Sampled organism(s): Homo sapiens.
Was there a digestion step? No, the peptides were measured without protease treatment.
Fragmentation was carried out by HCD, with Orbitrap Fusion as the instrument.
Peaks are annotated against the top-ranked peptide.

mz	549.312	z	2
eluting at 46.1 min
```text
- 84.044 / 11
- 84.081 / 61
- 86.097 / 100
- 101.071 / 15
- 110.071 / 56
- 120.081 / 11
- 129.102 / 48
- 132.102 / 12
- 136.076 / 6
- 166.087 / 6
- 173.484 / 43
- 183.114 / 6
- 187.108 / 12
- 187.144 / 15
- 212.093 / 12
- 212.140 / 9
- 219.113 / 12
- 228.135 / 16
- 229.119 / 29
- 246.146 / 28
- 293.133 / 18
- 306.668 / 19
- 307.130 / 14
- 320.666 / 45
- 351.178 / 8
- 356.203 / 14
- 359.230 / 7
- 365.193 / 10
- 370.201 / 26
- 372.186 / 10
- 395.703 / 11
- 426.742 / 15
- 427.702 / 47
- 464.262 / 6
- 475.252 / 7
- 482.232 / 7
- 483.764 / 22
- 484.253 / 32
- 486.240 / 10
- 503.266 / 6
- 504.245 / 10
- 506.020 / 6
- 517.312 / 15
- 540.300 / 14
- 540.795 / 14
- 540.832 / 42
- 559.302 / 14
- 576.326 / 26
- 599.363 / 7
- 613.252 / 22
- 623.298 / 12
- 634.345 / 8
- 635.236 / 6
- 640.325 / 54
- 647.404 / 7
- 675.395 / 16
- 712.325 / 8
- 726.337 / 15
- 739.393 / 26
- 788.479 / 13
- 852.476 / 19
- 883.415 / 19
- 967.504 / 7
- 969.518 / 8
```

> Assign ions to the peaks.
132.102 (y1 +I), 246.146 (y2 +N), 359.230 (y3 +L), 969.518 (y8), 503.266 (b4), 640.325 (b5 +H), 320.666 (b5++), 739.393 (b6 +V), 370.201 (b6++), 852.476 (b7 +L), 426.742 (b7++), 483.764 (b8++ +N), 228.135 (y2-H2O), 229.119 (y2-NH3), 212.140 (b2-CH4SO), 486.240 (b4-NH3), 576.326 (b5-CH4SO), 623.298 (b5-NH3), 675.395 (b6-CH4SO), 788.479 (b7-CH4SO), 475.252 (b8-NH3++), 517.312 (precursor-CH4SO++), 540.795 (precursor-NH3++), 351.178 (NHV internal), 365.193 (LNH internal), 464.262 (LNHV internal), 84.081 (immonium K-NH3), 86.097 (immonium L/I), 110.071 (immonium H)

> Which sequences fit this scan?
{"KM[Oxidation]LNHVLNI": "99%"}